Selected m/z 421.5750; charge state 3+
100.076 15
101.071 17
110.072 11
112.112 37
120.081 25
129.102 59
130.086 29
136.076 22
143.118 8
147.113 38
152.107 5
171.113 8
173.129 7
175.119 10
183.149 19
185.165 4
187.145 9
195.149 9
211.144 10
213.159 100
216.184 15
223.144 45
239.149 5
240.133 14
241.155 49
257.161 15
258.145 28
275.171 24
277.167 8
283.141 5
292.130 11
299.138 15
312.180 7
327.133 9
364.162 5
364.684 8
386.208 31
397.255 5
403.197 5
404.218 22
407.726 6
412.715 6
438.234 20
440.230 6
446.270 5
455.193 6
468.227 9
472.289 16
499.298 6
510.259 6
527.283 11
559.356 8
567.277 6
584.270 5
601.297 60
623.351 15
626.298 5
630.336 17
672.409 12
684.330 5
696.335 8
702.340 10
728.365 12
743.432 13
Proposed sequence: none found

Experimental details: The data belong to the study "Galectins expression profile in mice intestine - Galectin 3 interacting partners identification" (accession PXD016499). Taxonomy: Mus musculus. Jejunum enterocyte lysates (Triton X-100/NP40); lactose-agarose pull-down with on-bead trypsin/LysC digestion, or Gal3-His Ni-NTA pull-down, SDS-PAGE band, in-gel digestion, StageTip desalting; nanoLC-MS/MS on Q Exactive HF-X or Orbitrap Fusion. The sample: strain: C57BL/6; material: jejunum enterocytes. Proteolysis: trypsin. Fragmentation was done with HCD.